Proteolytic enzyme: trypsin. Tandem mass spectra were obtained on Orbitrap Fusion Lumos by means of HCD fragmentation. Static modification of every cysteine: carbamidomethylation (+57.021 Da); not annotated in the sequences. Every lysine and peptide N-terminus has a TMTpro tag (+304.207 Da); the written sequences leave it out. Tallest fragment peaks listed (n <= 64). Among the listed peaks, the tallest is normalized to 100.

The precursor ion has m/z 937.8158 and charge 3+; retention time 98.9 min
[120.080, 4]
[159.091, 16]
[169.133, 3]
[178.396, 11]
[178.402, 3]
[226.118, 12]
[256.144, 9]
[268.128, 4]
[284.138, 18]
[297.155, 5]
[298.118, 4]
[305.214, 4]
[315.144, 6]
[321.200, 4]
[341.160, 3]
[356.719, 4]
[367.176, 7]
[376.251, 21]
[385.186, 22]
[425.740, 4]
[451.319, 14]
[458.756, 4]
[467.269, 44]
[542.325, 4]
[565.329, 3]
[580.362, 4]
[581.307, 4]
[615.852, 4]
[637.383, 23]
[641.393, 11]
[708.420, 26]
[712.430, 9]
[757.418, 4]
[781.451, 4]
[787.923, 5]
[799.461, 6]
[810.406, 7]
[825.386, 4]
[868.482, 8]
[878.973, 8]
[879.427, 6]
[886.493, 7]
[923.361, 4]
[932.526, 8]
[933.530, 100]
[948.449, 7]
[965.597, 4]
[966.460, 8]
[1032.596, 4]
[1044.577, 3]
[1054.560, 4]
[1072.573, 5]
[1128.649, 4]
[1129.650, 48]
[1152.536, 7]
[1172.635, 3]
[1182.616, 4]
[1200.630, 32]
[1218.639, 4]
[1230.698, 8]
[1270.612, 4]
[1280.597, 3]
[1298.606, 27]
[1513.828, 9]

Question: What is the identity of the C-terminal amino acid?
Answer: K = lysine.

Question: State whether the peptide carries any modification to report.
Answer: Yes, the following: phosphorylation on S3.

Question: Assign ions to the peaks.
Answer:
  451.319 y1 +K
  580.362 y2 +E
  637.383 y3 +G
  708.420 y4 +A
  933.530 y6 +PQ
  467.269 y6 2+
  1032.596 y7 +V
  1129.650 y8 +P
  565.329 y8 2+
  1230.698 y9 +T
  615.852 y9 2+
  1513.828 y11 +PW
  757.418 y11 2+
  376.251 b1 +A
  810.406 b5
  1298.606 b9
  458.756 y6-NH3 2+
  542.325 b3-H3PO4
  641.393 b4-H3PO4
  712.430 b5-H3PO4
  799.461 b6-H3PO4
  879.427 b6-H2O
  886.493 b7-H3PO4
  966.460 b7-H2O
  1072.573 b8-H3PO4
  1152.536 b8-H2O
  1200.630 b9-H3PO4
  1280.597 b9-H2O
  1270.612 a9
  226.118 int(QP)
  256.144 int(PW-CO)
  284.138 int(PW)
  297.155 int(PQA)
  315.144 int(WQ)
  367.176 int(PWT-H2O)
  385.186 int(PWT)
  581.307 int(PWTPV)
  159.091 W immonium
  305.214 tag ion

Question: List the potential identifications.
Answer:
1. APS[+79.9663]VASSWQPWTPVPQAGEK (prob. 0.99)